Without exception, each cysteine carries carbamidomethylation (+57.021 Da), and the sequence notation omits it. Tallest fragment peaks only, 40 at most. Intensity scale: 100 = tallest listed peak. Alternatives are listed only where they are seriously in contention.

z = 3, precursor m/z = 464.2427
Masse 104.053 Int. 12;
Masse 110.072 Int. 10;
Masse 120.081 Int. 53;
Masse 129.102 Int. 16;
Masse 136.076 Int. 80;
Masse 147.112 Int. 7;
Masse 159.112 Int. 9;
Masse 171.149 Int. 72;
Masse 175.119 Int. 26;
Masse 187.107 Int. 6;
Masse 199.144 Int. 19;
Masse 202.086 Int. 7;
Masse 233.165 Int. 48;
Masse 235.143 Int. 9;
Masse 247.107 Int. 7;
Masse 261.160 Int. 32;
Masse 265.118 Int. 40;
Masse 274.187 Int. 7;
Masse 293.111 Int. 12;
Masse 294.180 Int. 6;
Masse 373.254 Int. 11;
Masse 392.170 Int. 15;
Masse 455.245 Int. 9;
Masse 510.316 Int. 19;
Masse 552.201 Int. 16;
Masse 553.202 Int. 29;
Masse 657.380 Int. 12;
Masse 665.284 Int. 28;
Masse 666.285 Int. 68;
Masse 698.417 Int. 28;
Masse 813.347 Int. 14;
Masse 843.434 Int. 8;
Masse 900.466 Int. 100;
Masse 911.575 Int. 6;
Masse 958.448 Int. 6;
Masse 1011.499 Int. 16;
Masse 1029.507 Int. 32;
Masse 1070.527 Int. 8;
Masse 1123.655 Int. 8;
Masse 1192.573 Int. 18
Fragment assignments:
900.47 y_8
136.08 Imm-Y
171.15 a_2
120.08 Imm-F
265.12 YE-CO internal
1029.51 y_9
175.12 y_1
199.14 b_2
510.32 y_4
1192.57 y_10
1011.50 y_9-H2O
293.11 YE internal
657.38 y_5
373.25 y_3
110.07 Imm-H
843.43 y_7
274.19 y_2
ID: VVYEGGEFHVVR, probability 99%
Modifications: none
Chemical formula: C64H95N17O18
Precursor mass error: +1.6 ppm
Share of listed intensity explained: 58%
Bonds covered: 9 of 11
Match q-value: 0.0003
Protein's organism: Nematostella vectensis
Precursor neutral mass: 1389.706 Da

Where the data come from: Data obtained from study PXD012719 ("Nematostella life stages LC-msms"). Species: Nematostella vectensis. Digest: trypsin. For these measurements the instrument was Q Exactive. Fragment peaks have been charge-reduced to 1+ wherever their charge could be determined.